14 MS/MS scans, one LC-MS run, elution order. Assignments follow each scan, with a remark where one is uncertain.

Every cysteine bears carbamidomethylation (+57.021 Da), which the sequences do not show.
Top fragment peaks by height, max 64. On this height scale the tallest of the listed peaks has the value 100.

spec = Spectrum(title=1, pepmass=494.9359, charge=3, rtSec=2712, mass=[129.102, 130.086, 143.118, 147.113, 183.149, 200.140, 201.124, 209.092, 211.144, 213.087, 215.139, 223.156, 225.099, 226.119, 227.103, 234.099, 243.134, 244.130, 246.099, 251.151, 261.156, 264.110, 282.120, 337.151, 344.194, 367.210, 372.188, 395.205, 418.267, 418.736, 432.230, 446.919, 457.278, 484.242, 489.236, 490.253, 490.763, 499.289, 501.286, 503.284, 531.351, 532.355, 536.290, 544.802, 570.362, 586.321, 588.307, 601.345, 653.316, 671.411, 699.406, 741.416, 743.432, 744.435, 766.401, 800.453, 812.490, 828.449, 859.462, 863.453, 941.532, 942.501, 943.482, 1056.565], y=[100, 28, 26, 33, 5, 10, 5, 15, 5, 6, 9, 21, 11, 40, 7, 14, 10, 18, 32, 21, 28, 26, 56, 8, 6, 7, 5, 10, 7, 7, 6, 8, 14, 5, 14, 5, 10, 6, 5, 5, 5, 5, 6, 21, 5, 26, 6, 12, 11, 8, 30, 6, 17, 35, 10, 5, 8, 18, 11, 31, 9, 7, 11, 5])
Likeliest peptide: GSHLSGGK[Methyl]LELENK, unlikely, 25%; alternatively GSHLSGGKLE[Methyl]LENK, unlikely, 15%
The doubt is over which residue is modified.
Annotation (top candidate): 129.102 = y1-H2O, 282.120 = b3, 147.113 = y1, 130.086 = y1-NH3, 261.156 = y2, 264.110 = b3-H2O, 544.802 = y10^2, 244.130 = y2-NH3, 601.345 = y11^2, 395.205 = b4, 490.763 = b10^2, 446.919 = y12^3, 367.210 = a4, 344.194 = internal SGGK[Methyl], 536.290 = y10-NH3^2, 503.284 = y4, 501.286 = y9^2, 372.188 = y3-H2O

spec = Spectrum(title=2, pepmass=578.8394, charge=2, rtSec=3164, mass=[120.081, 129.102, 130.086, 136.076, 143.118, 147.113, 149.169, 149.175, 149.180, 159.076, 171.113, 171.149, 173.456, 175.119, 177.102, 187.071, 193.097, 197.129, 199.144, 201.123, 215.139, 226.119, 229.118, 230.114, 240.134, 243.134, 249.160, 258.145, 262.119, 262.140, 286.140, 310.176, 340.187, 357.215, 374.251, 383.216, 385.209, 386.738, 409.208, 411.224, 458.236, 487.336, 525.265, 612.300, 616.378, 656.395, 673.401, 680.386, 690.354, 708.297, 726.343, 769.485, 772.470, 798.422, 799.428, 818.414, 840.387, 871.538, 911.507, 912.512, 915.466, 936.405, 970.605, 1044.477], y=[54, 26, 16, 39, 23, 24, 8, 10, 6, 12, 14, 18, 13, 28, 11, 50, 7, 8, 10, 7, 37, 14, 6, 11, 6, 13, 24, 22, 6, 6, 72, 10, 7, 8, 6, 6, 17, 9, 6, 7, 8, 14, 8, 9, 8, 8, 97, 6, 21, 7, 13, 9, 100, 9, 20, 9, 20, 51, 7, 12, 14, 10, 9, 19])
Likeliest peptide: GEVVVGEIAKR, confident, 99%
Precursor mass error: +2.7 ppm | Matched intensity: 51% | Order not shown by the fragments: G1-E2, A9-K10
Annotation: 772.470 = y7, 673.401 = y6, 286.140 = b3, 871.538 = y8, 187.071 = b2, 215.139 = internal EI-CO, 175.119 = y1, 258.145 = a3, 171.149 = internal VV-CO, 385.209 = b4, 487.336 = y4, 243.134 = internal EI, 159.076 = a2, 199.144 = internal VV, 386.738 = y7^2, 970.605 = y9, 357.215 = a4, 616.378 = y5, 201.123 = internal EV-CO, 229.118 = internal EV, 374.251 = y3

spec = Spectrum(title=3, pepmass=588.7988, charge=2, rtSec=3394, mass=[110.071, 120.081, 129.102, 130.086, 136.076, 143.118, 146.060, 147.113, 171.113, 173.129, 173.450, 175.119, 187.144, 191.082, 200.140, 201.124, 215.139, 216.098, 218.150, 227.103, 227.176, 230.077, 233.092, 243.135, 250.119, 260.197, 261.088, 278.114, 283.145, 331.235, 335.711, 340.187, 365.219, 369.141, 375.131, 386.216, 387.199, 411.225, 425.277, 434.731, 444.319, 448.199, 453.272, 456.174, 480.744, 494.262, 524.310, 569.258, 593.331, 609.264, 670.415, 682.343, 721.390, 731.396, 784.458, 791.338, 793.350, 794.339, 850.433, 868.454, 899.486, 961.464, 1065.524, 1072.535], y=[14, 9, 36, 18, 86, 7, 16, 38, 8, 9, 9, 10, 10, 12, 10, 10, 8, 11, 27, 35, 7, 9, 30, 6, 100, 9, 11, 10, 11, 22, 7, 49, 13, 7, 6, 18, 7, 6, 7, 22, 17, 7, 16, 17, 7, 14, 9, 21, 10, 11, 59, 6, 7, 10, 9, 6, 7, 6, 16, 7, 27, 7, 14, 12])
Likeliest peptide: NYN[Deamidated]NPEIIAK, probable, 90%; alternatively NYNN[Deamidated]PEIIAK, unlikely, 5%
The doubt is over which residue is modified.
Precursor mass error: +0.7 ppm | Matched intensity: 61% | Order not shown by the fragments: N1-Y2, P5-E6
Annotation (top candidate): 250.119 = a2, 136.076 = Imm-Y, 670.415 = y6, 340.187 = internal PEI, 147.113 = y1, 129.102 = y1-H2O, 227.103 = internal PE, 218.150 = y2, 899.486 = y8, 331.235 = y3, 130.086 = y1-NH3, 456.174 = internal N[Deamidated]NPE, 444.319 = y4, 453.272 = internal PEII, 261.088 = b2-NH3, 278.114 = b2, 201.124 = y2-NH3, 200.140 = y2-H2O, 784.458 = y7, 230.077 = internal N[Deamidated]N, 524.310 = internal PEIIA, 215.139 = internal EI-CO, 335.711 = y6^2, 227.176 = internal II, 243.135 = internal EI, 375.131 = b3-H2O

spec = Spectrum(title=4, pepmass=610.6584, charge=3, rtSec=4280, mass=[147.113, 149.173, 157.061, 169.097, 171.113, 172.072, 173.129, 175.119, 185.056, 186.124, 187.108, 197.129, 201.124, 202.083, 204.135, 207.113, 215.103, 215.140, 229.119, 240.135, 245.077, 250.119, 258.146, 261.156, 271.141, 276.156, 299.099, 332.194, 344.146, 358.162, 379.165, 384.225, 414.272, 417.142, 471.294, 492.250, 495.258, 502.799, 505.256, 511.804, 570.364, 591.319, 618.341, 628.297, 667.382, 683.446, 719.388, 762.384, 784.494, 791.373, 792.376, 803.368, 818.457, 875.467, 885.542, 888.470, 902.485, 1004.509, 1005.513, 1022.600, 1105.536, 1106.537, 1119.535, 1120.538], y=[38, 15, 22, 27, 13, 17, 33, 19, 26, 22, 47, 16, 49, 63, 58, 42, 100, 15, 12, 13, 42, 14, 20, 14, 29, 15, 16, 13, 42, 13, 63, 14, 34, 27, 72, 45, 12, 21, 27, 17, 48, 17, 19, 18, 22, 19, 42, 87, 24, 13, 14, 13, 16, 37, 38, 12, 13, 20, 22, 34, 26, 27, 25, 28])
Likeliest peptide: SNNYQSIHTTIVGPLGK with an M+1 precursor, confident, 99%
Matched intensity: 35% | Order not shown by the fragments: S1-N2, N3-I7, P14-L15
Annotation: 471.294 = y5, 202.083 = b2, 204.135 = y2, 570.364 = y6, 187.108 = y2-NH3, 492.250 = internal YQSI, 885.542 = y9, 147.113 = y1, 1022.600 = y10, 414.272 = y4, 185.056 = b2-NH3, 784.494 = y8, 667.382 = y13-NH3^2, 186.124 = y2-H2O, 502.799 = y10-H2O^2, 683.446 = y7, 511.804 = y10^2, 299.099 = b3-NH3

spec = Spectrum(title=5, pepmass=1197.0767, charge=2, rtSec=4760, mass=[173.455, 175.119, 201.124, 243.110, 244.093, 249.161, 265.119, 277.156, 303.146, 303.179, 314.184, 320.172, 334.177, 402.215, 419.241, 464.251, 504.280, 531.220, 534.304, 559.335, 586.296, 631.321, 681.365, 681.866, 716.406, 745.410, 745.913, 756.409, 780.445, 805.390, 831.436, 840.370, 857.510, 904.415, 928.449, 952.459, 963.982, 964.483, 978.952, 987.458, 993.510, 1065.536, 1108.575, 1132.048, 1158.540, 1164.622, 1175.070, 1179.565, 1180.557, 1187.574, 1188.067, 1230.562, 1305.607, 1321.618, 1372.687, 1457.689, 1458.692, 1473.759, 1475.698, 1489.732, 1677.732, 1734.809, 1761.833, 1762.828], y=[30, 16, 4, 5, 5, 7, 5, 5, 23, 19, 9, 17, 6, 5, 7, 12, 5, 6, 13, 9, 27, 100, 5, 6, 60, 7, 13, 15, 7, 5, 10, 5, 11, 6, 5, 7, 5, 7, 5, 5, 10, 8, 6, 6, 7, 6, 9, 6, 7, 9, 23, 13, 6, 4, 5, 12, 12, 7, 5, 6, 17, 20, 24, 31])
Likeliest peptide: YRVPNGSEFCHTLN[Deamidated]GSGLAVGR with an M+1 precursor, possible, 40%; alternatively YRVPN[Deamidated]GSEFCHTLNGSGLAVGR with an M+1 precursor, unlikely, 30%
Annotation (top candidate): 716.406 = y8, 1762.828 = y17, 1188.067 = parent-NH3^2, 303.146 = b2-NH3, 320.172 = b2, 175.119 = y1, 831.436 = y9, 1187.574 = parent-H2O^2, 314.184 = y3-NH3, 419.241 = b3, 1164.622 = y12-H2O, 1489.732 = y14, 987.458 = y19^2, 402.215 = b3-NH3, 978.952 = y19-NH3^2

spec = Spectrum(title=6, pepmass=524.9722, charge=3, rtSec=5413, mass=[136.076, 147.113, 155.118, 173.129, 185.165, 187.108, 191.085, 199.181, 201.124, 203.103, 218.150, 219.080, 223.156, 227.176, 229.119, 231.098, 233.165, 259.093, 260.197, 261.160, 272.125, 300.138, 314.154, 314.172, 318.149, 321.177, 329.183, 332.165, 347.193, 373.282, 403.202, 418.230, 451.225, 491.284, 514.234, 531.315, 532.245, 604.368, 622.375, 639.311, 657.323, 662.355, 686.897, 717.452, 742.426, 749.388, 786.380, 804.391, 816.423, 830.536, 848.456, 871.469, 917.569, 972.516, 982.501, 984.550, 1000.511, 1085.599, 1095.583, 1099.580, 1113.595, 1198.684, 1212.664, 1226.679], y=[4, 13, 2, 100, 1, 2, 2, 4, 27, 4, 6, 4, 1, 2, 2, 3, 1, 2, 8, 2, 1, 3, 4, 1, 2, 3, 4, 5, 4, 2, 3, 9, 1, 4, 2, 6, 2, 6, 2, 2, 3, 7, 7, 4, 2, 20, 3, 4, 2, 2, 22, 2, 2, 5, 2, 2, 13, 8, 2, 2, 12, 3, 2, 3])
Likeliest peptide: TVEEIERFPVIIK, likely, 65%
Annotation: 173.129 = a2, 201.124 = b2, 147.113 = y1, 260.197 = y2, 686.897 = y11^2, 199.181 = internal II-CO, 231.098 = internal EE-CO, 259.093 = internal EE, 373.282 = y3, 227.176 = internal II, 622.375 = y10^2, 229.119 = internal VE

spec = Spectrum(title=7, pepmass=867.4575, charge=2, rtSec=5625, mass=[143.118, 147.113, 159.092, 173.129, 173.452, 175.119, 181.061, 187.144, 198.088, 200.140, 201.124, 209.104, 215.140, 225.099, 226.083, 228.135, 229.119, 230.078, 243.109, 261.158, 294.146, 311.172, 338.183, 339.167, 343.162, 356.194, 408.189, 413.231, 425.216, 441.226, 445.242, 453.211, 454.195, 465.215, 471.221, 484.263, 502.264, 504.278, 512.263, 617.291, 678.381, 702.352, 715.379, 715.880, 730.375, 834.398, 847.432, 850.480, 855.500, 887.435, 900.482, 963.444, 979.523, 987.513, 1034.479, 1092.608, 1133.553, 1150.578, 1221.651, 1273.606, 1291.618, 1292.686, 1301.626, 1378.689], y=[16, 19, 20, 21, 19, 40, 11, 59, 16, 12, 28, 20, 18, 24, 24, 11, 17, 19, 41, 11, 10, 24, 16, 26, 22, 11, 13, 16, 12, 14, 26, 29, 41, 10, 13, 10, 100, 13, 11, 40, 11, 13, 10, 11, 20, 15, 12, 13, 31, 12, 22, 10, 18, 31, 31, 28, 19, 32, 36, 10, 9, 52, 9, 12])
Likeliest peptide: FGVHAELENVIVSYR with an M+1 precursor, confident, 99%
Matched intensity: 23% | Order not shown by the fragments: F1-V3, N9-V12
Annotation: 1292.686 = y11, 175.119 = y1, 1221.651 = y10, 1092.608 = y9, 343.162 = internal ENV, 979.523 = y8, 413.231 = a4, 338.183 = y2, 441.226 = b4, 850.480 = y7, 408.189 = y3-NH3, 425.216 = y3, 715.880 = y12^2+i, 512.263 = b5, 715.379 = y12^2

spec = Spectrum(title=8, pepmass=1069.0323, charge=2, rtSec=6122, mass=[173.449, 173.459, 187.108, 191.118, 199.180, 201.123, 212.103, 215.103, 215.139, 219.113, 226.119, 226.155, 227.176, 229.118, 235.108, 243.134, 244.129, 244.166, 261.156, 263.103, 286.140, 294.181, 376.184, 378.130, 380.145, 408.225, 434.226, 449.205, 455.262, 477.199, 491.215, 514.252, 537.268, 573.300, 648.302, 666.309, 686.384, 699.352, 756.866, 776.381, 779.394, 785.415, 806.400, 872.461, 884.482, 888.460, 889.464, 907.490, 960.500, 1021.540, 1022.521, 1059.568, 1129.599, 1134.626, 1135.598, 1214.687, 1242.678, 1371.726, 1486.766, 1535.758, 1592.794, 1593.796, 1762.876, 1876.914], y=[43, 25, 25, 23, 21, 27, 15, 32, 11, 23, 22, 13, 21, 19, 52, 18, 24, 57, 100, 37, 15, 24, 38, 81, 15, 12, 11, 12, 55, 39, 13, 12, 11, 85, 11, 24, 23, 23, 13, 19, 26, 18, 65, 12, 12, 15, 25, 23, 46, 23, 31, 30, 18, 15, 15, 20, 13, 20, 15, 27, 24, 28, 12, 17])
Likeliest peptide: AFLDGIDRIQIENFEN[Deamidated]NK, likely, 70%; alternatively AFLDGIDRIQIEN[Deamidated]FENNK, unlikely, 10%
The doubt is over which residue is modified.
Annotation (top candidate): 261.156 = y2, 376.184 = y3, 244.129 = y2-NH3, 191.118 = a2, 219.113 = b2, 1371.726 = b12, 1214.687 = a11, 1129.599 = b10, 1876.914 = b16, 888.460 = b8, 1242.678 = b11

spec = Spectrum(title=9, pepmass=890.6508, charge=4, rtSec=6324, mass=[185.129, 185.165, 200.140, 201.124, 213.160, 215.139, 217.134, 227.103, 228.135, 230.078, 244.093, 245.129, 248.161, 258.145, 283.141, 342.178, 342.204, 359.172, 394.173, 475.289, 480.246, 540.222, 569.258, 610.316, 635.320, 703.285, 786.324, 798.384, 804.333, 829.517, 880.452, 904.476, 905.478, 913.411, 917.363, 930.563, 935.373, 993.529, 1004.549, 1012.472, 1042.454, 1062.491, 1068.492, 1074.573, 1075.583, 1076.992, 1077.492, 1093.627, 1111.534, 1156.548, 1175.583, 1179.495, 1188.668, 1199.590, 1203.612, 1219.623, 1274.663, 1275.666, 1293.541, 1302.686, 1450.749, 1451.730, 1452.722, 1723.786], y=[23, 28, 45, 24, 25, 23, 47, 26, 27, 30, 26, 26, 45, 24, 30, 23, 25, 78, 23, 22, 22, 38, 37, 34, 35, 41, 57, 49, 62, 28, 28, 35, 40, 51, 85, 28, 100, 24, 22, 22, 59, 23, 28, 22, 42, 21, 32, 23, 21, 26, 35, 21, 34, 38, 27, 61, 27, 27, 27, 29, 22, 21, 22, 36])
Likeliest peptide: ESWHYTMPFNIEN[Deamidated]GKPLNEDIEDYCNITK with an M+1 precursor, probable, 85%; alternatively ESWHYTMPFNIENGKPLN[Deamidated]EDIEDYCNITK with an M+1 precursor, unlikely, 5%
Matched intensity: 42% | Order not shown by the fragments: E1-H4, P8-F9, N13-K15, P16-I21, N26-I27, T28-K29
Annotation (top candidate): 935.373 = b7, 917.363 = b7-H2O, 359.172 = internal PFN, 804.333 = b6, 1042.454 = y8, 786.324 = b6-H2O, 913.411 = y7, 798.384 = y6, 248.161 = y2, 703.285 = b5, 540.222 = b4, 569.258 = internal PLNED, 1723.786 = y14, 635.320 = y5, 1077.492 = y18^2+i, 1293.541 = b10, 1012.472 = y17^2, 475.289 = y4, 1076.992 = y18^2, 1179.495 = b9

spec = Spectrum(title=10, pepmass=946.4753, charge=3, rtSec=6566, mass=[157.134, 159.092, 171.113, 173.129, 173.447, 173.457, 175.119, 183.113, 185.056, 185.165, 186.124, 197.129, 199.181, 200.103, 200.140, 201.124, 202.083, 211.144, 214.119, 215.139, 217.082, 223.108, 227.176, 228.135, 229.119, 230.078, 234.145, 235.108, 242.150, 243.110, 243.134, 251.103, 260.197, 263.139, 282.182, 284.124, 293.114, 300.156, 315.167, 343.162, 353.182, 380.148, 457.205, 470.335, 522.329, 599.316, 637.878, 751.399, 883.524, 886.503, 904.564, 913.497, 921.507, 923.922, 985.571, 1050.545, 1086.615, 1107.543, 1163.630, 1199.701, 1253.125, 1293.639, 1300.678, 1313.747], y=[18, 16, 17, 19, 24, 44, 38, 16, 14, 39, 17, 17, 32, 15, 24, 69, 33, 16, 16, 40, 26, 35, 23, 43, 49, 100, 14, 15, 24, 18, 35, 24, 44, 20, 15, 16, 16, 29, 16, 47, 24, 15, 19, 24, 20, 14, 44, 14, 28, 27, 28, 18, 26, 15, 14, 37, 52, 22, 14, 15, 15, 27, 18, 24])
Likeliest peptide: NDINVYSIHTNLDSSIEGLNDYVLK with an M+1 precursor, probable, 85%
Matched intensity: 24% | Order not shown by the fragments: N1-D2, V5-S15, G18-L19, N20-D21, Y22-V23, L24-K25
Annotation: 230.078 = b2, 343.162 = b3, 260.197 = y2, 1050.545 = y9, 202.083 = a2, 300.156 = internal IEG, 921.507 = y8, 522.329 = y4, 457.205 = b4, 315.167 = a3, 751.399 = y6, 1163.630 = y10

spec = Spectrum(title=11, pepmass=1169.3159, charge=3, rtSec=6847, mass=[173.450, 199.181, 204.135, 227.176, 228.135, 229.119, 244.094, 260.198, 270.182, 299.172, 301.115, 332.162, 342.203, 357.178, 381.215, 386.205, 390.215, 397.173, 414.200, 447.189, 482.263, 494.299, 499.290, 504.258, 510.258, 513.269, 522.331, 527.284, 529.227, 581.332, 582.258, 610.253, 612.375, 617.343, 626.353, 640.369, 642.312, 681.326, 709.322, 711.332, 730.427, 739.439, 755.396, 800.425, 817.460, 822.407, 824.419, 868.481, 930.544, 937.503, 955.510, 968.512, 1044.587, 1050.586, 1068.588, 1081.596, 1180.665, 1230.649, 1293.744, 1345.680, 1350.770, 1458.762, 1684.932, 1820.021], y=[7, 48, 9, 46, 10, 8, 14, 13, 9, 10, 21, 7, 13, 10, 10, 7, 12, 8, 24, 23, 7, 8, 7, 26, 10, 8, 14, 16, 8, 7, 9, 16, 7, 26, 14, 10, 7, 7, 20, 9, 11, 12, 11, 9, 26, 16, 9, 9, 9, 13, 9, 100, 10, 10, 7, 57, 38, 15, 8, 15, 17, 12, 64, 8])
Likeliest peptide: DIAGIVGIASDKSTVANNSGATITLQGIKSTGIFGK with an M+1 precursor, unlikely, 30%; alternatively DIAGIVGIASDKSTVANNSGATITLQ[Deamidated]GIKSTGIFGK, unlikely, 20%
A deamidated peptide is hard to tell from a heavier isotope of the unmodified one.
Annotation (top candidate): 626.353 = b7, 739.439 = b8, 357.178 = b4, 204.135 = y2, 229.119 = b2

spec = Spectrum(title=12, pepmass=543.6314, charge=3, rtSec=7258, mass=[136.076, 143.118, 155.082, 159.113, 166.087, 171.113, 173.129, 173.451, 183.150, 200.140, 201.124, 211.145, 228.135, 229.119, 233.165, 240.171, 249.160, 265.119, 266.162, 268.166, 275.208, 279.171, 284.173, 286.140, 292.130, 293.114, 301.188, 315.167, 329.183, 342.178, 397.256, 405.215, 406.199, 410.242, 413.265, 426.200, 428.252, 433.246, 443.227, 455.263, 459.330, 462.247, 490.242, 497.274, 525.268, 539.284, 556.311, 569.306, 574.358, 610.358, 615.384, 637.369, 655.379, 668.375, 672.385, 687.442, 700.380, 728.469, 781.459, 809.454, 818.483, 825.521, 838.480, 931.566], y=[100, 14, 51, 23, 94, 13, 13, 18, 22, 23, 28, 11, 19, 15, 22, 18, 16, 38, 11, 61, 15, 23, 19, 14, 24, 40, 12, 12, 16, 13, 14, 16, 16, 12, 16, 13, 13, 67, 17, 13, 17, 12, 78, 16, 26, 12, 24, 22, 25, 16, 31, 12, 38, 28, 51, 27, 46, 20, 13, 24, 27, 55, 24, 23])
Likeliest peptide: YEIYQLMIDLAKK with an M+1 precursor, confident, 99%
Matched intensity: 23% | Order not shown by the fragments: Y1-E2, Y4-Q5, L10-A11
Annotation: 136.076 = Imm-Y, 293.114 = b2, 265.119 = a2, 687.442 = y6, 818.483 = y7, 574.358 = y5, 279.171 = y5-NH3^2, 931.566 = y8, 459.330 = y4, 405.215 = internal IYQ, 406.199 = b3, 275.208 = y2, 428.252 = internal DLAK

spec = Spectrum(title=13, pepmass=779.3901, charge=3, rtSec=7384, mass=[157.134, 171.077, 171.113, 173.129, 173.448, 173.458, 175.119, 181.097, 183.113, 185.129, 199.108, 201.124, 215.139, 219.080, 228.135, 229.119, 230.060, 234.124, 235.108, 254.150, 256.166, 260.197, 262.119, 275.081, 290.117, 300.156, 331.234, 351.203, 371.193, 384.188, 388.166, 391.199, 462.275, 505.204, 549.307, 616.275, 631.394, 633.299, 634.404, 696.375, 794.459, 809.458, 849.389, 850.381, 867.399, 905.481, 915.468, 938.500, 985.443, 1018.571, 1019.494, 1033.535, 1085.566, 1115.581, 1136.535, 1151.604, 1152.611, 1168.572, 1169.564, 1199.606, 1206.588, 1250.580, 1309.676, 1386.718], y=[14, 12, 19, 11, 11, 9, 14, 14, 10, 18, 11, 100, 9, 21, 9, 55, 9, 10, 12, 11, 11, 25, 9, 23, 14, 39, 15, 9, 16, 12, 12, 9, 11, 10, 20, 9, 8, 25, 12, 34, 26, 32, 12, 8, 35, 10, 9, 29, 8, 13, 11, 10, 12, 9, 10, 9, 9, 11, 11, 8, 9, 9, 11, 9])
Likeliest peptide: KFN[Deamidated]GANFSPTANFELFSMALK with an M+1 precursor, probable, 85%
Matched intensity: 32% | Order not shown by the fragments: K1-N3, G4-N6, F7-S8, P9-A11, L20-K21
Annotation: 867.399 = b8, 696.375 = y6, 809.458 = y7, 938.500 = y8, 260.197 = y2, 633.299 = b6, 549.307 = y5, 331.234 = y3, 290.117 = internal SMA, 384.188 = internal PTAN, 1085.566 = y9, 849.389 = b8-H2O, 462.275 = y4, 1136.535 = b11, 391.199 = b3, 616.275 = b6-NH3, 1250.580 = b12, 1199.606 = y10, 850.381 = b8-NH3

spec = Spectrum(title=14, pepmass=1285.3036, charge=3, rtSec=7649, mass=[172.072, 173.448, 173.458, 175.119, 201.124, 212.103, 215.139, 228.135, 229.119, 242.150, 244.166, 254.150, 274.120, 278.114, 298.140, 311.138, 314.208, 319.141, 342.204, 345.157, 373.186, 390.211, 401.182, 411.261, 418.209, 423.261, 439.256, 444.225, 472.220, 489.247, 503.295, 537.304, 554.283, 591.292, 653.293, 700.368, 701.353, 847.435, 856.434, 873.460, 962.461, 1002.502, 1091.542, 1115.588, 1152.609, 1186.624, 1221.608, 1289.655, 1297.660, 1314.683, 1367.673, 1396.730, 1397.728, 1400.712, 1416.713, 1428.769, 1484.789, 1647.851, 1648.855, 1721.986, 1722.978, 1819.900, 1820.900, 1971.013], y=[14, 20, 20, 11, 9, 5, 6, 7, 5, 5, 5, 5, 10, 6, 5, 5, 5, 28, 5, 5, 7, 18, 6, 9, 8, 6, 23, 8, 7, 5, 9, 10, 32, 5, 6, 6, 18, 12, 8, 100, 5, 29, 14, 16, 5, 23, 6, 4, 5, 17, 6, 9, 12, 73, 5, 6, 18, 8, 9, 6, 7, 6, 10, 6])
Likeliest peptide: unidentified

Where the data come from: Taxonomy: Fusobacterium nucleatum subsp. nucleatum ATCC 23726. Experimental condition: strain: ATCC 23726; material: cells; genome: NZ_CP028109.1. The enzyme used for digestion was trypsin. Recorded with HCD fragmentation (instrument: Orbitrap Fusion).